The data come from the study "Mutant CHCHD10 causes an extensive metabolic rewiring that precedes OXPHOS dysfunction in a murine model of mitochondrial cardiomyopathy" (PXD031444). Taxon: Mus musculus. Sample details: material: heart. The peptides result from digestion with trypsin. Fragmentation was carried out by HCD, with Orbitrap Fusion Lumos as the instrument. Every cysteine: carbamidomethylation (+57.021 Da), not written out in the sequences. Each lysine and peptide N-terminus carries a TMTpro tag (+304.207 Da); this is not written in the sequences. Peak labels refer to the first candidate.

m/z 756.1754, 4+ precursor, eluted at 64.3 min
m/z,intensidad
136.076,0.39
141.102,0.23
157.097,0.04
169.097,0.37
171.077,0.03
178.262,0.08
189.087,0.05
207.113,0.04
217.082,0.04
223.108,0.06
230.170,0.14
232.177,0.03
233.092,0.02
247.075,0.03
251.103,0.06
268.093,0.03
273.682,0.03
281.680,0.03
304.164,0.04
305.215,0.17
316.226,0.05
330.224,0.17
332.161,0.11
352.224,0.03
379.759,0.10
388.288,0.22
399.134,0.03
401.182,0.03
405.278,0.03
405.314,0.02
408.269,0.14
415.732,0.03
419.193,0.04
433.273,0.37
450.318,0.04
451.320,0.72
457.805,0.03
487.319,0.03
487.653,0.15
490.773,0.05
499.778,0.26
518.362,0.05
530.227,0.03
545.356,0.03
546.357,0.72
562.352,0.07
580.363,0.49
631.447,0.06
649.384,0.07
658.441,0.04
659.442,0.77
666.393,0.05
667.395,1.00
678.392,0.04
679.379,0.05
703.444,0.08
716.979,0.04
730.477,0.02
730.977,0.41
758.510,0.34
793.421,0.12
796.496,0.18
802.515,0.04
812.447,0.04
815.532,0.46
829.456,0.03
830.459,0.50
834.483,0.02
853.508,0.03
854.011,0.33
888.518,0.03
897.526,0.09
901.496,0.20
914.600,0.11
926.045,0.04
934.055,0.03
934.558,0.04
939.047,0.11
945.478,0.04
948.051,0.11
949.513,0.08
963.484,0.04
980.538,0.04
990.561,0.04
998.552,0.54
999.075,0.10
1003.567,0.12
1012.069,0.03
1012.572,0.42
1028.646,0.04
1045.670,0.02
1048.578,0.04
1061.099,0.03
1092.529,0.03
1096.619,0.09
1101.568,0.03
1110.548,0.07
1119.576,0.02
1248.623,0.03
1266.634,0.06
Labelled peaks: 451.320 = y1 +K | 580.363 = y2 +E | 667.395 = y3 +S | 830.459 = y4 +Y | 415.732 = y4(2+) | 901.496 = y5 +A | 998.552 = y6 +P | 499.778 = y6(2+) | 433.273 = b1 +Q | 546.357 = b2 +L | 659.442 = b3 +I | 758.510 = b4 +V | 815.532 = b5 +G | 914.600 = b6 +V | 1028.646 = b7 +N | 730.977 = b8(2+) +K | 796.496 = b9(2+) +M | 854.011 = b10(2+) +D | 897.526 = b11(2+) +S | 948.051 = b12(2+) +T | 1012.572 = b13(2+) +E | 1061.099 = b14(2+) +P | 1096.619 = b15(2+) +A | 562.352 = y2-H2O | 281.680 = y2-H2O(2+) | 649.384 = y3-H2O | 812.447 = y4-H2O | 980.538 = y6-H2O | 490.773 = y6-H2O(2+) | 888.518 = b11-H2O(2+) | 939.047 = b12-H2O(2+) | 1003.567 = b13-H2O(2+) | 405.278 = a1 | 518.362 = a2 | 631.447 = a3 | 141.102 = PA-CO internal | 157.097 = VG internal | 169.097 = PA internal | 171.077 = ST-H2O internal | 189.087 = ST internal | 217.082 = SE internal | 223.108 = YS-CO internal | 233.092 = YS-H2O internal | 247.075 = MD internal | 251.103 = YS internal | 332.161 = PAY internal | 419.193 = PAYS internal | 678.392 = NKM internal | 679.379 = KMD internal | 703.444 = GVNK internal | 793.421 = NKMD internal | 136.076 = imm Y | 305.215 = cleaved tag
ID: QLIVGVNKMDSTEPAYSEK - 99%
Molecular formula: C115[13C]21H224N26[15N]6O41S; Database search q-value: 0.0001; Organism: Mus musculus; Observed mass: 3020.672 Da; Order taken from the database: none